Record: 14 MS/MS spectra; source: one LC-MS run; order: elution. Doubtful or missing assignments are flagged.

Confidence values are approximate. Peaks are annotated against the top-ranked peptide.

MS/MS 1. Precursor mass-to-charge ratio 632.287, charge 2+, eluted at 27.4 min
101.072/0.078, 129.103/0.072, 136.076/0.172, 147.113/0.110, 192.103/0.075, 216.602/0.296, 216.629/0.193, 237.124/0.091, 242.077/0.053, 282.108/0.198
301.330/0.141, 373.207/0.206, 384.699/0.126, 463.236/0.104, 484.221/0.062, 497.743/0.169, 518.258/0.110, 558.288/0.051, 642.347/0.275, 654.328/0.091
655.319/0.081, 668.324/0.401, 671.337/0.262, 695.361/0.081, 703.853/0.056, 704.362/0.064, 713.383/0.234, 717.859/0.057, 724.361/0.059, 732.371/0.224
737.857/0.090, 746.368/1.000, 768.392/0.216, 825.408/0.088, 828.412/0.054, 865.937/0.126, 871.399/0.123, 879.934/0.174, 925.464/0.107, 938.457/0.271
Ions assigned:
y1: 147.113
y4: 484.221
y8: 871.399
y1-H2O: 129.103
a2: 237.124
Q immonium: 101.072
Y immonium: 136.076
Sequences that fit:
- YTQSNSVCYAK [0.90]
Calculated monoisotopic mass: 1262.5601 Da; Source protein: Bifunctional purine biosynthesis protein ATIC (Atic, Q9CWJ9); Position in protein: 427-437; Neutral mass: 1262.559 Da; Order taken from the database: Y1-Q3, S4-V7, C8-A10

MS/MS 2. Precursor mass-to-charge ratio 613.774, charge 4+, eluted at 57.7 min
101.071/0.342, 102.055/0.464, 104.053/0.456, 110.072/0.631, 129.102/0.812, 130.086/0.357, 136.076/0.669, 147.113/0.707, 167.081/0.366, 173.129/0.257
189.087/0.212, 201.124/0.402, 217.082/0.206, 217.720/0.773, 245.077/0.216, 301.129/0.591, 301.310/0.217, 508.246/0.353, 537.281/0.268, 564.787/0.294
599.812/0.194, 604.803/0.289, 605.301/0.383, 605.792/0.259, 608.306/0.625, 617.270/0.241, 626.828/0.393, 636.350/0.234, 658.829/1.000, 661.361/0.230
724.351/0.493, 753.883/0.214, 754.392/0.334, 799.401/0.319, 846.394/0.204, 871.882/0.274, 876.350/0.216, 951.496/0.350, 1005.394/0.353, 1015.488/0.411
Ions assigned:
y1: 147.113
y4: 537.281
y5: 636.350
y8: 1015.488
y8^2: 508.246
y9^2: 564.787
y10^2: 608.306
y11^2: 658.829
y12^2: 724.351
b2: 301.129
b5: 617.270
b8: 876.350
b9: 1005.394
y1-H2O: 129.102
y1-NH3: 130.086
y8-CH4SO: 951.496
y11-CH4SO^2: 626.828
int. SL-CO: 173.129
int. TS: 189.087
int. SL: 201.124
int. SE: 217.082
int. DE: 245.077
Q immonium: 101.071
E immonium: 102.055
M immonium: 104.053
H immonium: 110.072
Y immonium: 136.076
Sequences that fit:
- YHTSQSGDEMTSLSEYVSRM(+15.99)K [0.99]
Calculated monoisotopic mass: 2451.0682 Da; Source protein: Heat shock protein HSP 90-beta (Hsp90ab1, P11499); Position in protein: 457-477; Neutral mass: 2451.067 Da; Order taken from the database: Y1-H2, T3-Q5, S6-D8, S14-Y16, S18-M20

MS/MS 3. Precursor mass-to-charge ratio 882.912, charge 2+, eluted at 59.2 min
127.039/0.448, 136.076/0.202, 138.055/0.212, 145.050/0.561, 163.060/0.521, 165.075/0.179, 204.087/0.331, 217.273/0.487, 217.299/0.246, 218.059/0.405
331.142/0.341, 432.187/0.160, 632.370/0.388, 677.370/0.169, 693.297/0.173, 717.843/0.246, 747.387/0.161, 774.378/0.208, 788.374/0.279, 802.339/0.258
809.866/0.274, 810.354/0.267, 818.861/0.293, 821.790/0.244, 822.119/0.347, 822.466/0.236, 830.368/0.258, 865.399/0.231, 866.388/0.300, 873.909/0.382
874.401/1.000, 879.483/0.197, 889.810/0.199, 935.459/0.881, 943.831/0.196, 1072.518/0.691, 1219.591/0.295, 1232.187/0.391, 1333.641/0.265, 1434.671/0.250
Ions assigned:
y5: 632.370
y6: 747.387
y8: 935.459
y9: 1072.518
y10: 1219.591
y11: 1333.641
y12: 1434.671
y12^2: 717.843
y13^2: 774.378
b2: 218.059
b3: 331.142
b4: 432.187
b6: 693.297
b7: 830.368
b14^2: 809.866
precursor-H2O^2: 873.909
precursor-NH3^2: 874.401
Sequences that fit:
- NCLTNFHGMDLTRDK [0.99]
Calculated monoisotopic mass: 1763.8083 Da; Neutral mass: 1763.809 Da; Order taken from the database: N1-C2, G8-M9, L11-D14

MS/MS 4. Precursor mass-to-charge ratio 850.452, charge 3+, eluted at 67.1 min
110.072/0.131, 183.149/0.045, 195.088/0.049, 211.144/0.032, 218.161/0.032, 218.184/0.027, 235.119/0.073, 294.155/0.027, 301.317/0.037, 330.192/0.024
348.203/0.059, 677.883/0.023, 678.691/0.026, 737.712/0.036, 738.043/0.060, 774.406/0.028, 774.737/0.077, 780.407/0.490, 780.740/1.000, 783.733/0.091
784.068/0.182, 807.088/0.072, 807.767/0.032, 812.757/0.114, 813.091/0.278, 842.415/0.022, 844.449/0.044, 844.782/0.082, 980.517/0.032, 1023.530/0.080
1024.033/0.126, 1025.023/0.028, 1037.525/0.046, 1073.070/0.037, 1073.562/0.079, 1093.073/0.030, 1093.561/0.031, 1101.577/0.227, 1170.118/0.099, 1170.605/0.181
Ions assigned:
y19^2: 1023.530
y20^2: 1073.070
y21^2: 1101.577
y22^2: 1170.118
y22^3: 780.407
y23^3: 812.757
b2: 211.144
b3: 348.203
y21-NH3^2: 1093.073
b3-H2O: 330.192
b19-NH3^2: 1037.525
a2: 183.149
precursor-H2O^3: 844.449
precursor-NH3^3: 844.782
int. HGV: 294.155
H immonium: 110.072
y22^3+i: 780.740
y23^3+i: 813.091
y19^2+i: 1024.033
Sequences that fit:
- IPHGVSGVQDRMSVVWERGVVGGK [0.60]
Neutral mass: 2548.334 Da

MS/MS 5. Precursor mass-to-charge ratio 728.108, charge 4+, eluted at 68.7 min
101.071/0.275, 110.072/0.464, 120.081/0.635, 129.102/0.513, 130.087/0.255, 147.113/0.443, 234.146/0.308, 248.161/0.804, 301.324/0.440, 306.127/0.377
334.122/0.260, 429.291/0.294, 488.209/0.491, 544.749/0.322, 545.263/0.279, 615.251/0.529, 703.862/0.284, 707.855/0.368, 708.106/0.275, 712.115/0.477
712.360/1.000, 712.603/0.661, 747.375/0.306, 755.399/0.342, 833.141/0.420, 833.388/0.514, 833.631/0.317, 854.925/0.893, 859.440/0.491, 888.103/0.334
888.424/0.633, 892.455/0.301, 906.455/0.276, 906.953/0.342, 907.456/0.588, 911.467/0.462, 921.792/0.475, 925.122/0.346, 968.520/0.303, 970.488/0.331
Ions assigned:
y1: 147.113
y2: 248.161
y11^2: 703.862
y12^2: 747.375
y14^2: 854.925
y15^2: 911.467
y21^3: 859.440
b2: 334.122
b7^2: 488.209
b8^2: 544.749
y1-H2O: 129.102
y1-NH3: 130.087
a2: 306.127
Q immonium: 101.071
H immonium: 110.072
F immonium: 120.081
Sequences that fit:
- M(+15.99)WENRQNLLSQSHAYQQFLRDTK [0.90]
Calculated monoisotopic mass: 2908.4039 Da; Source protein: Spectrin beta chain, non-erythrocytic 1 (Sptbn1, Q62261); Position in protein: 1157-1179; Neutral mass: 2908.403 Da; Order taken from the database: M1-W2, E3-N7, S10-Q11, H13-D21

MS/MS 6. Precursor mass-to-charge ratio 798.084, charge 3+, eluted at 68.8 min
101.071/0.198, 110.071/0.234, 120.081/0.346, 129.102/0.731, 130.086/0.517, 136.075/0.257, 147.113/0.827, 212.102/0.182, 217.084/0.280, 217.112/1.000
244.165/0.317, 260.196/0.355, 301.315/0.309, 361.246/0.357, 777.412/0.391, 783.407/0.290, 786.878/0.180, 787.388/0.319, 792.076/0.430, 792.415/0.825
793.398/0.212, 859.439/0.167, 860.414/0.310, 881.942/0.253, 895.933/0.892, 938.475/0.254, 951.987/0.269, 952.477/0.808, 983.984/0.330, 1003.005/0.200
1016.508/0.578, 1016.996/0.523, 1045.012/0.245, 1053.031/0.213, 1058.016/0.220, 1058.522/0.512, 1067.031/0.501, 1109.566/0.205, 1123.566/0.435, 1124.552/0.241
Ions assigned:
y1: 147.113
y2: 260.196
y3: 361.246
b14^2: 786.878
b15^2: 860.414
b16^2: 895.933
b17^2: 952.477
b18^2: 1016.508
b19^2: 1067.031
b20^2: 1123.566
y1-H2O: 129.102
y1-NH3: 130.086
b19-H2O^2: 1058.016
b19-NH3^2: 1058.522
precursor-H2O^3: 792.076
precursor-NH3^3: 792.415
int. SE: 217.084
Q immonium: 101.071
F immonium: 120.081
Sequences that fit:
- TGSERVAQQCRENIFAIQTLK [0.90]
Calculated monoisotopic mass: 2391.2329 Da; Source protein: Epsin-2 (Epn2, Q8CHU3); Position in protein: 87-107; Neutral mass: 2391.230 Da; Order taken from the database: T1-I14

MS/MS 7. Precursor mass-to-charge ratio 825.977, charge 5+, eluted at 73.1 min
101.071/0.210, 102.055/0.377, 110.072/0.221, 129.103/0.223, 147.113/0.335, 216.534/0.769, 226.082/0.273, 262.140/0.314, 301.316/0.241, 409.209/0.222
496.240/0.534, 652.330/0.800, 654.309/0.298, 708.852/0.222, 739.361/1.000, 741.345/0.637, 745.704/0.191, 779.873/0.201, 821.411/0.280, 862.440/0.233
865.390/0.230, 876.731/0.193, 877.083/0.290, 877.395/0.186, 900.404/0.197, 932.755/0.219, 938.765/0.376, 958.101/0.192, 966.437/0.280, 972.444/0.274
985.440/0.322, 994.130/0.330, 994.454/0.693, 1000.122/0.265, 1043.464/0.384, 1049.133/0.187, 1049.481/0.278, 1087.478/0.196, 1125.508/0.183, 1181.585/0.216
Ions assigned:
y1: 147.113
y2: 262.140
y3: 409.209
y4: 496.240
y6: 652.330
y7: 739.361
b14^2: 779.873
b22^3: 876.731
b24^3: 938.765
b25^3: 972.444
b27^3: 1049.133
y1-H2O: 129.103
y18-H2O^2: 994.454
Q immonium: 101.071
E immonium: 102.055
H immonium: 110.072
Sequences that fit:
- TGTLTQNRMTVAHM(+15.99)WFDNQIHEADTTENQSGVSFDK [0.50]
- TGTLTQNRM(+15.99)TVAHMWFDNQIHEADTTENQSGVSFDK [0.40]
Same sequence; the site is what is uncertain.
Source protein: Sodium/potassium-transporting ATPase subunit alpha-1 (Atp1a1, Q8VDN2); Position in protein: 378-413; Neutral mass: 4124.849 Da

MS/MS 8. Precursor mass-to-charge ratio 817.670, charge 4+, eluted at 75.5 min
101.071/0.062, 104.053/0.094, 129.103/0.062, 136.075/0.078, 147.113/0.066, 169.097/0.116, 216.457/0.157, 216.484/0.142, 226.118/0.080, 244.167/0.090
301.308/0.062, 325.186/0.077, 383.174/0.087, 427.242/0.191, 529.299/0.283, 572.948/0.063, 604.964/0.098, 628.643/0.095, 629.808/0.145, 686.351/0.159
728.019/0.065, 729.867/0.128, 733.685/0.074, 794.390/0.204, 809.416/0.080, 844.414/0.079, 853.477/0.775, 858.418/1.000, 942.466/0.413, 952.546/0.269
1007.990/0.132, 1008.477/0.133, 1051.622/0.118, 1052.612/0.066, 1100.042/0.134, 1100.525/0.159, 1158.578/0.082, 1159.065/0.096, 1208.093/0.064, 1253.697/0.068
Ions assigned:
y1: 147.113
y2: 244.167
y5: 529.299
y8: 853.477
y8^2: 427.242
y9: 952.546
y10: 1051.622
y12: 1253.697
b11^2: 629.808
b12^2: 686.351
b13^2: 729.867
b14^2: 794.390
b15^2: 858.418
b16^3: 604.964
b17^2: 942.466
b17^3: 628.643
b18^2: 1007.990
b21^2: 1158.578
b22^2: 1208.093
y1-H2O: 129.103
b20-NH3^2: 1100.525
int. PA: 169.097
int. QP: 226.118
int. VPQ: 325.186
Q immonium: 101.071
M immonium: 104.053
Sequences that fit:
- RNDSTRLTQADISEQPAMTTVVPQVPTSPK [0.90]
Calculated monoisotopic mass: 3266.6565 Da; Source protein: Ras association (RalGDS/AF-6) and pleckstrin homology domains 1 (Raph1, F2Z3U3); Position in protein: 1142-1171; Neutral mass: 3266.651 Da; Order taken from the database: R1-D11, P23-V25, P26-S28

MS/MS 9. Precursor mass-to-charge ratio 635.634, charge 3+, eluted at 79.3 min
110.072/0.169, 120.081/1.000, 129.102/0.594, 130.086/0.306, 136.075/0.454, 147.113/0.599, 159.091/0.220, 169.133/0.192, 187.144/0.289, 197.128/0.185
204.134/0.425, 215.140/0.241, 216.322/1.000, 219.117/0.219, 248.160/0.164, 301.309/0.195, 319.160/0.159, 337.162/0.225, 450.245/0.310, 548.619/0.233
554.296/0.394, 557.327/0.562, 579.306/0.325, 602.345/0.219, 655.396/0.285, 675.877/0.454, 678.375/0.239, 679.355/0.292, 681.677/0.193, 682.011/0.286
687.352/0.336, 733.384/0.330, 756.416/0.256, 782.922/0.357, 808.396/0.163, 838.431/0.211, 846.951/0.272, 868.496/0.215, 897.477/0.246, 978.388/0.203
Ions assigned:
y1: 147.113
y2: 204.134
y3: 319.160
y1-H2O: 129.102
y1-NH3: 130.086
F immonium: 120.081
Y immonium: 136.075
Sequences that fit:
- MVIGM(+15.99)DVAASEFYRDGK [0.40]
- M(+15.99)VIGMDVAASEFYRDGK [0.20]
Same sequence; the site is what is uncertain.
Neutral mass: 1903.880 Da

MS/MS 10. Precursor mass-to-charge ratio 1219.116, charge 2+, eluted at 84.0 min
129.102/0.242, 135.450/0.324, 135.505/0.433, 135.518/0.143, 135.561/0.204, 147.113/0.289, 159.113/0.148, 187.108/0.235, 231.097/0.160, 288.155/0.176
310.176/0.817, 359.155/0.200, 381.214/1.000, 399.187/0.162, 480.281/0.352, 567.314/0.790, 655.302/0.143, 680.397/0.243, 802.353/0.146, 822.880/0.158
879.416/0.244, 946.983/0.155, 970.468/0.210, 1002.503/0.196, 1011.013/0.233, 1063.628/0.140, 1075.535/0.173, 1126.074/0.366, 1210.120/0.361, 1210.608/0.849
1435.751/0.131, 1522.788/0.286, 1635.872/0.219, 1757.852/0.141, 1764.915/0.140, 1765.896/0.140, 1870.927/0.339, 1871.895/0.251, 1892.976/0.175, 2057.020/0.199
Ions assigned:
y1: 147.113
y2: 310.176
y3: 381.214
y4: 480.281
y5: 567.314
y6: 680.397
y9: 1063.628
y12: 1435.751
y13: 1522.788
y14: 1635.872
y15: 1764.915
y17: 1892.976
y17^2: 946.983
y18^2: 1011.013
y19^2: 1075.535
y20^2: 1126.074
b2: 187.108
b3: 288.155
b8: 802.353
b15^2: 822.880
b16: 1757.852
b16^2: 879.416
b17: 1870.927
b19: 2057.020
y1-H2O: 129.102
y18-NH3^2: 1002.503
b4-H2O: 399.187
b7-H2O: 655.302
b18-H2O^2: 970.468
a2: 159.113
precursor-H2O^2: 1210.120
precursor-NH3^2: 1210.608
int. TE: 231.097
int. TEQ: 359.155
Sequences that fit:
- SVTEQGAELSNEERNLLSVAYK [0.99]
Calculated monoisotopic mass: 2436.2132 Da; Neutral mass: 2436.217 Da; Order taken from the database: S1-V2, G6-A7, N11-E13, R14-N15

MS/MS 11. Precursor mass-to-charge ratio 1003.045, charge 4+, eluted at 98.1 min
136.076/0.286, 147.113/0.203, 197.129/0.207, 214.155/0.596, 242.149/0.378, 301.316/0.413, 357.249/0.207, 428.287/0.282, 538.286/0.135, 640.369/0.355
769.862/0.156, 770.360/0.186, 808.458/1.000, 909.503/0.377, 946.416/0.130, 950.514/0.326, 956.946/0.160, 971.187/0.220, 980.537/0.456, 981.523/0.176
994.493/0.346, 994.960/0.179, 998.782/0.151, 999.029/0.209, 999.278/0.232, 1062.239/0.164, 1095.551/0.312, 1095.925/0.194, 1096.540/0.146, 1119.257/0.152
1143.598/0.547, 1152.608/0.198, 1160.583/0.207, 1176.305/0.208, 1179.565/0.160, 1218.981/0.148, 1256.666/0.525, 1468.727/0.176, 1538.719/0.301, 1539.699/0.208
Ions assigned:
y1: 147.113
y3: 357.249
y4: 428.287
y6: 640.369
y8: 808.458
y9: 909.503
y10: 980.537
y11: 1143.598
y12: 1256.666
y30^3: 1119.257
y33^3: 1218.981
b2: 242.149
b5-NH3: 538.286
a2: 214.155
precursor-NH3^4: 998.782
Y immonium: 136.076
precursor-NH3^4+i: 999.029
precursor-NH3^4+2i: 999.278
Sequences that fit:
- QILEAVAYLHENGIVHRDLKPENLLYATPAPDAPLK [0.90]
Calculated monoisotopic mass: 4008.1473 Da; Source protein: Calcium/calmodulin-dependent protein kinase type IV (Camk4, P08414); Position in protein: 143-178; Neutral mass: 4008.151 Da; Order taken from the database: Q1-I2, E4-V6, A7-L24, P29-A30, P31-D32, P34-L35

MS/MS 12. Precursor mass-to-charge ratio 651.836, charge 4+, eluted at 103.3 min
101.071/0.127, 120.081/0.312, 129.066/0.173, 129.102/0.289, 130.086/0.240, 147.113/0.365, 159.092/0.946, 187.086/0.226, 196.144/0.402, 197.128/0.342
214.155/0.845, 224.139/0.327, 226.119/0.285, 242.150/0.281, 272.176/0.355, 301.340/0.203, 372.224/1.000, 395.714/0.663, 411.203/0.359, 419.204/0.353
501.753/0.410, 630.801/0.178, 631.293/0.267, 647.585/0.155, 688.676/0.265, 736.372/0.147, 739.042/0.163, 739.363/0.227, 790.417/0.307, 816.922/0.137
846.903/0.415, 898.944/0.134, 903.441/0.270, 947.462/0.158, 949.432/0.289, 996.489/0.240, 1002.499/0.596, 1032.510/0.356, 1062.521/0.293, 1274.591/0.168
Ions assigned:
y1: 147.113
y3: 372.224
y6: 790.417
y6^2: 395.714
y8: 1002.499
y8^2: 501.753
y16^2: 947.462
y18^2: 1032.510
y18^3: 688.676
b2: 242.150
y1-H2O: 129.102
y1-NH3: 130.086
b2-H2O: 224.139
b3-NH3: 411.203
b13-H2O^2: 736.372
b16-H2O^2: 898.944
a1: 101.071
a2: 214.155
int. PQ: 226.119
int. DFR: 419.204
F immonium: 120.081
W immonium: 159.092
Sequences that fit:
- QIWLGLFDDRSSAIPDFRDPQK [0.90]
Calculated monoisotopic mass: 2603.3132 Da; Source protein: Arf-GAP domain and FG repeat-containing protein 1 (Agfg1, Q8K2K6); Position in protein: 91-112; Neutral mass: 2603.315 Da; Order taken from the database: Q1-I2, W3-L4, G5-L6, F7-I14, P15-D16, F17-D19, P20-Q21

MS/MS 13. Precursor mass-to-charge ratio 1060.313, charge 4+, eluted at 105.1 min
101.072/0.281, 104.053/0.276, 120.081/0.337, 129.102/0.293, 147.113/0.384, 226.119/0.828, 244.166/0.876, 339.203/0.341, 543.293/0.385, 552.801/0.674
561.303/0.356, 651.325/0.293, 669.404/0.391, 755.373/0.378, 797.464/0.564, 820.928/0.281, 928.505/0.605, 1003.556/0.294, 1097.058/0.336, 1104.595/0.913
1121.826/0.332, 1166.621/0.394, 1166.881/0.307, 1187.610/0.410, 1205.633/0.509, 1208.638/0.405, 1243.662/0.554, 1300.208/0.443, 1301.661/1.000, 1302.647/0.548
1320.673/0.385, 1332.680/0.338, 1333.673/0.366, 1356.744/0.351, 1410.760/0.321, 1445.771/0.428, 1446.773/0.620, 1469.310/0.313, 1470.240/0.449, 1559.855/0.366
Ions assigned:
y1: 147.113
y2: 244.166
y10: 1104.595
y10^2: 552.801
y11: 1205.633
y12: 1320.673
y23^2: 1243.662
y24^2: 1300.208
y25^2: 1356.744
y27^2: 1469.310
b6: 669.404
b7: 797.464
b8: 928.505
b10: 1187.610
b11^2: 651.325
y1-H2O: 129.102
y12-H2O: 1302.647
b13-NH3^2: 755.373
int. PQ: 226.119
int. PQI: 339.203
Q immonium: 101.072
M immonium: 104.053
Sequences that fit:
- ARQLTVQMMQNPQILAALQERLDGLVDTPTGYIESLPK [0.90]
Calculated monoisotopic mass: 4237.2239 Da; Source protein: Nucleosome assembly protein 1-like 1 (Nap1l1, P28656); Position in protein: 35-72; Neutral mass: 4237.223 Da; Order taken from the database: A1-V6, M9-Q10, P12-Q13, A16-V26, P29-L36

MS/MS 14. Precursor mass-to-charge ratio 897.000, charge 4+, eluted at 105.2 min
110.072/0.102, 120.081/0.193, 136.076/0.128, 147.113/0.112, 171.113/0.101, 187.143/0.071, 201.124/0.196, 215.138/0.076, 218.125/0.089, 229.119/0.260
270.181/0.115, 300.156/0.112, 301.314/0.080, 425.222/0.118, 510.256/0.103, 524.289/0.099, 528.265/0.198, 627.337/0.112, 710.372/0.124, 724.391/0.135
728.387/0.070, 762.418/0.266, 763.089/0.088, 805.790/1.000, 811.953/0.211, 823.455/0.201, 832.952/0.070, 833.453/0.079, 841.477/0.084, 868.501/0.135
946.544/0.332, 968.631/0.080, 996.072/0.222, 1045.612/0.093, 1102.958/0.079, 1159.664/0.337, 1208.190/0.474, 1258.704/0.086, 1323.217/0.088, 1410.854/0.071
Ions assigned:
y1: 147.113
y13^2: 762.418
y14^2: 811.953
y15^2: 868.501
y17^2: 946.544
y18^2: 996.072
y19^2: 1045.612
y21^2: 1159.664
y22^2: 1208.190
y22^3: 805.790
y23^2: 1258.704
y24^2: 1323.217
b2: 229.119
b5: 528.265
b6: 627.337
b7: 728.387
b8: 841.477
b5-H2O: 510.256
b7-H2O: 710.372
b8-H2O: 823.455
a2: 201.124
int. AV: 171.113
int. TI-CO: 187.143
int. TI: 215.138
int. VGI: 270.181
int. VEA: 300.156
int. PPMV: 425.222
int. PPMVV: 524.289
F immonium: 120.081
Y immonium: 136.076
Sequences that fit:
- EVVEAVTIVETPPMVVVGIVGYVETPRGLRTFK [0.99]
Calculated monoisotopic mass: 3583.9688 Da; Source protein: Large ribosomal subunit protein uL3 (Rpl3, P27659); Position in protein: 71-103; Neutral mass: 3583.971 Da; Order taken from the database: E1-V2, V3-A5, P13-M14, V17-G18, G21-F32

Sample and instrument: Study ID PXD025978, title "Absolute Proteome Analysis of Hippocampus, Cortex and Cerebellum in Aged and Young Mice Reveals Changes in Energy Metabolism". In terms of species, the sample is from Mus musculus. Sample conditions: strain: C57BL/10J; extract: SDS lysate, MED FASP LysC and trypsin digest. Proteolysis was carried out with trypsin. The spectra come from Q Exactive HF, and fragmentation was by HCD.